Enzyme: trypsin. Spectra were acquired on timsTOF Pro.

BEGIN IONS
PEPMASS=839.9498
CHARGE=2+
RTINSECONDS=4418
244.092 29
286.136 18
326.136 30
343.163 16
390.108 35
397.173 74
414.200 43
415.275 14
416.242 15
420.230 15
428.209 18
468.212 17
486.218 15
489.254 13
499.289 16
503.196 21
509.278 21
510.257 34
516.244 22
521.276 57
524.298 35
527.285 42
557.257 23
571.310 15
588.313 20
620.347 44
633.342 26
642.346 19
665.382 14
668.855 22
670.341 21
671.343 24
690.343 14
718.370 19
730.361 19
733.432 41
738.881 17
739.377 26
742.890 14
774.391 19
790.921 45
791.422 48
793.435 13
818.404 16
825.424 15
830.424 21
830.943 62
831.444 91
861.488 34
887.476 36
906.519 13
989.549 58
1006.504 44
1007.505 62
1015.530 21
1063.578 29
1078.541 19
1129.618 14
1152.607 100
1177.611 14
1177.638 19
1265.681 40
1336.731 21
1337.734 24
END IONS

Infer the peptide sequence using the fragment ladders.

The precursor appears at m/z 839.9498 with charge 2+; its neutral mass is 1677.885 Da.

y series | from C-terminus | start H2O + H+ (19.018):
y 420.230: +401.212 = residues not identified by this step
y 521.276: +101.046 = T
y 620.347: +99.071 = V
y 733.432: +113.085 = L/I
y 861.488: +128.056 = Q
y 989.549: +128.061 = Q
y 1152.607: +163.058 = Y
y 1265.681: +113.074 = L/I
y 1336.731: +71.050 = A
MH+ minus the last y ion: 342.16 = a gap that could be R + W

b series from the N-terminal end, starting value H+ (1.007):
b2 244.092: +243.085 = a gap that could be D + Q, or E + N, or G + W
b3 343.163: +99.071 = V
b4 414.200: +71.037 = A
b5 527.285: +113.085 = L/I
b6 690.343: +163.058 = Y
b7 818.404: +128.061 = Q

Reading, N- to C-terminus: [243.085]VALYQQLVT[401.212] (unresolved stretches are given as masses). Each L may be isoleucine.

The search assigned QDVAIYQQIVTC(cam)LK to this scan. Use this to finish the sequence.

Gap 243.085 -> QD (243.086)
Gap 401.212 -> C(cam)LK (401.210)
Calculated mass 1677.876 Da; observed 1677.885 Da.

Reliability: confident, 99%
Peak assignments: {"420.230": "y_3", "521.276": "y_4", "620.347": "y_5", "733.432": "y_6", "861.488": "y_7", "989.549": "y_8", "1152.607": "y_9", "1265.681": "y_10", "633.342": "y_10++", "1336.731": "y_11", "244.092": "b_2", "343.163": "b_3", "414.200": "b_4", "527.285": "b_5", "690.343": "b_6", "818.404": "b_7", "326.136": "b_3-NH3", "397.173": "b_4-NH3", "509.278": "b_5-H2O", "510.257": "b_5-NH3", "499.289": "a_5", "830.943": "prec-H2O++", "831.444": "prec-NH3++", "1337.734": "y_11 13C"}